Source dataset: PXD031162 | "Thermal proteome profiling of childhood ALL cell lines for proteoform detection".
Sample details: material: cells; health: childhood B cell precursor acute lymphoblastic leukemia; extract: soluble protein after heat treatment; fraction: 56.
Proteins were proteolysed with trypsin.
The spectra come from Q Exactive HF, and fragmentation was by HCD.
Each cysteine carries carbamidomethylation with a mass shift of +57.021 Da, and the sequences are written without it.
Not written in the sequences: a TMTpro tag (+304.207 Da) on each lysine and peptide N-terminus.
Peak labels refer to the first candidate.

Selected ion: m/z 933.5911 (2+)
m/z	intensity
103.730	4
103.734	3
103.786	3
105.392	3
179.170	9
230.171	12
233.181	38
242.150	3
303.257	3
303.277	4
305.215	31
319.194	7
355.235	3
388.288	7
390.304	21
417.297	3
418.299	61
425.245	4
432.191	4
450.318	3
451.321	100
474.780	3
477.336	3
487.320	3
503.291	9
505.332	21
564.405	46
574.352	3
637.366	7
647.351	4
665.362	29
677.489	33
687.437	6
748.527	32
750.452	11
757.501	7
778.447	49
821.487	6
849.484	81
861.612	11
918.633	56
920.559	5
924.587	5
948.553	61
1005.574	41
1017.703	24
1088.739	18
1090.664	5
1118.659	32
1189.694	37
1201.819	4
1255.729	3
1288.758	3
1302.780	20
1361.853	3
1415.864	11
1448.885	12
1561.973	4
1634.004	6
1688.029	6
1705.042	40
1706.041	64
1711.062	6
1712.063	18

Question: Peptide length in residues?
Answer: 12 amino acid residues.

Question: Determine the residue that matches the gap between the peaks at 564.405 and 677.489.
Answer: Measured gap 113.084 versus residue mass 113.084: a match to leucine or isoleucine (L/I).

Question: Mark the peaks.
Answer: y1 +K = 451.32; y2 +L = 564.41; y3 +L = 677.49; y4 +A = 748.53; y5 +L = 861.61; y6 +G = 918.63; y7 +V = 1017.70; y8 +A = 1088.74; y9 +L = 1201.82; y10 +C = 1361.85; y11 +S = 1448.89; b1 +L = 418.30; b2 +S = 505.33; b3 +C = 665.36; b4 +L = 778.45; b5 +A = 849.48; b6 +V = 948.55; b7 +G = 1005.57; b8 +L = 1118.66; b9 +A = 1189.69; b10 +L = 1302.78; b11 +L = 1415.86; b2-H2O = 487.32; b3-H2O = 647.35; a1 = 390.30; a2 = 477.34; a3 = 637.37; a4 = 750.45; a5 = 821.49; a6 = 920.56; a8 = 1090.66; prec-H2O^2 = 924.59; GLA internal = 242.15; GLAL internal = 355.24; SCLA internal = 432.19; cleaved tag = 305.22

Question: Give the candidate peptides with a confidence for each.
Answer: {"LSCLAVGLALLK": "99%"}

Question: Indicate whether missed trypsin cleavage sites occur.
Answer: Zero.

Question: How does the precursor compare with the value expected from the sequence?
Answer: The computed m/z is 933.5907; the error is therefore +0.4 ppm.

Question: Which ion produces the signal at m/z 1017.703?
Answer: At m/z 1017.703: y7, corresponding to the last 7 residues (VGLALLK), charge 1+.